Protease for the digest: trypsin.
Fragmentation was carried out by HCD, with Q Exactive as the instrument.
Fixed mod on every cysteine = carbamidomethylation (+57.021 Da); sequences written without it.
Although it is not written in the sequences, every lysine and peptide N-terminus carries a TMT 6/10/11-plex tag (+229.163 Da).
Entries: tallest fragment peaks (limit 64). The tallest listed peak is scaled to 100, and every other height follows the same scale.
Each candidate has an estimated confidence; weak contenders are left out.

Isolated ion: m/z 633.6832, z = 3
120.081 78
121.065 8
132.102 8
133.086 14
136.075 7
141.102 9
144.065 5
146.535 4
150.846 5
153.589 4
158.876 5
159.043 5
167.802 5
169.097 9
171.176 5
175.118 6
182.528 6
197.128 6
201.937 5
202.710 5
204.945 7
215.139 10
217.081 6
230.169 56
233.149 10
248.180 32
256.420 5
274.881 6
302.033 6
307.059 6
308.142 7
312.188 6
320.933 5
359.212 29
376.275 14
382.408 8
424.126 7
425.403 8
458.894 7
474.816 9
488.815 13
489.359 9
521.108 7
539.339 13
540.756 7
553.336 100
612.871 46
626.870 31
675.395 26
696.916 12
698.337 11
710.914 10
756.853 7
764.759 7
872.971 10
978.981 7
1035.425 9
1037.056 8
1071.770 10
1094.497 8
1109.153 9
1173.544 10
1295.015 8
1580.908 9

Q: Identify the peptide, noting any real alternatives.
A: EIKFEFPAMDTL
Confidence: very strong, 99%

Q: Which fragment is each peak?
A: 553.336 b5++, 120.081 imm(F), 230.169 cleaved tag, 626.870 b6++, 359.212 b1+, 675.395 b7++, 488.815 b4++, 233.149 y2+, 710.914 b8++, 215.139 y2-H2O+, 132.102 y1+

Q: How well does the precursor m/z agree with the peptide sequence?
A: +0.7 ppm, based on a calculated m/z of 633.6828.

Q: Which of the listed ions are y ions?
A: y1 and y2.